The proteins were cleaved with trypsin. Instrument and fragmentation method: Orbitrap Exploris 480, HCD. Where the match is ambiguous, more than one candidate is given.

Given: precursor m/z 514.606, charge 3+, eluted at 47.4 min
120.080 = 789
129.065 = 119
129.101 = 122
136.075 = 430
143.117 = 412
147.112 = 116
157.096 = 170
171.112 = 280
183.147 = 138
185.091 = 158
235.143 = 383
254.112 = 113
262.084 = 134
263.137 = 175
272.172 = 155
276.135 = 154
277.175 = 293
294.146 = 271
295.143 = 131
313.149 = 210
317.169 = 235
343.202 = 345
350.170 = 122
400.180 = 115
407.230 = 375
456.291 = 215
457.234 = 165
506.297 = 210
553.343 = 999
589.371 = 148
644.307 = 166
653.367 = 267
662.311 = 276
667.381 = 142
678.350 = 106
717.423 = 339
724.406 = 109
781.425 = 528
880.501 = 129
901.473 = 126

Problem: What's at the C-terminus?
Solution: K, lysine.

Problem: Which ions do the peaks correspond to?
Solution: 120.080 is imm(F), 129.065 is internal-GA, 129.101 is y(1)-H2O, 136.075 is imm(Y), 147.112 is y(1), 157.096 is internal-VG, 185.091 is internal-SP, 235.143 is a(2), 263.137 is b(2), 276.135 is y(2)-H2O, 294.146 is y(2), 313.149 is internal-PSQ, 350.170 is b(3), 400.180 is internal-SPSQ, 407.230 is y(3), 506.297 is y(4), 589.371 is y(5)-CH4SO, 644.307 is b(6)-H2O, 653.367 is y(5), 662.311 is b(6), 717.423 is y(7)-CH4SO, 724.406 is y(6), 781.425 is y(7)

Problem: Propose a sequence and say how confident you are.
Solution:
1) VYSPSQVGAFVLM[Oxidation]K (high)

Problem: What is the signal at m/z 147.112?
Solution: The annotation at m/z 147.112 is y(1), which stands for the last residue (K), charge 1+.

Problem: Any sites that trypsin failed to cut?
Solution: None present.

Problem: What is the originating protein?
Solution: Heat shock protein hsp-6 (hsp-6, P11141), residues 138 to 151.

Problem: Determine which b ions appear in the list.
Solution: b2, b3 and b6.